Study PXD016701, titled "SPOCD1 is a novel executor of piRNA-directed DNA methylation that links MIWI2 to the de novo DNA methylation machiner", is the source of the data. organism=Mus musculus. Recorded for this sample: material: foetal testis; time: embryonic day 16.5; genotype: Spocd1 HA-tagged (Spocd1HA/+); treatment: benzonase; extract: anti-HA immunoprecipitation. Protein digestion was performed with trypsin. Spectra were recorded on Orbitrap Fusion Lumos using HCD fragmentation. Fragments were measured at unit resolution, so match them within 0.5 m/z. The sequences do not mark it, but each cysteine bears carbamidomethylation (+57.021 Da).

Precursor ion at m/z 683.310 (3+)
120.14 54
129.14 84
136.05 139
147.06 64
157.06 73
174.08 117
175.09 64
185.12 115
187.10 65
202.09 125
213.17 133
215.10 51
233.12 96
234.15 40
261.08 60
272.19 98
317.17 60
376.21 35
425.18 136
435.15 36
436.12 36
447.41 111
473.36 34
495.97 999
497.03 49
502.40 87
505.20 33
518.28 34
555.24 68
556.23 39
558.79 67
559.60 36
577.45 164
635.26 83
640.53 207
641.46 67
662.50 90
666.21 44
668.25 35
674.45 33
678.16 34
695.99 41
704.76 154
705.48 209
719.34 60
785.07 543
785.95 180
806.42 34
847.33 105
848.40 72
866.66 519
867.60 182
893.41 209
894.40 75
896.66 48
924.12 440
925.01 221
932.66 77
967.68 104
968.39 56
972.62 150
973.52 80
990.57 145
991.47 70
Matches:
* NSDYCEYLRPPIDSYR	near certain
Monoisotopic mass: 2046.9105 Da
Explained intensity: 42%
Backbone bonds with an ion: 10 of 15
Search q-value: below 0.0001
Source protein: Patatin-like phospholipase domain-containing protein 7 (Pnpla7, A2AJ88)
Position in protein: 1186-1201
Neutral mass: 2046.908 Da
Fragment ions: 785.07 [y12(2+)], 866.66 [y13(2+)], 924.12 [y14(2+)], 640.53 [y10(2+)], 704.76 [y11(2+)], 136.05 [imm Y], 425.18 [y3], 213.17 [y3(2+)], 202.09 [b2], 174.08 [a2], 185.12 [b2-NH3], 847.33 [y7], 967.68 [y15(2+)], 502.40 [y8(2+)], 635.26 [y5-H2O], 157.06 [y1-H2O], 848.40 [y7 M+1], 558.79 [y9(2+)], 317.17 [b3]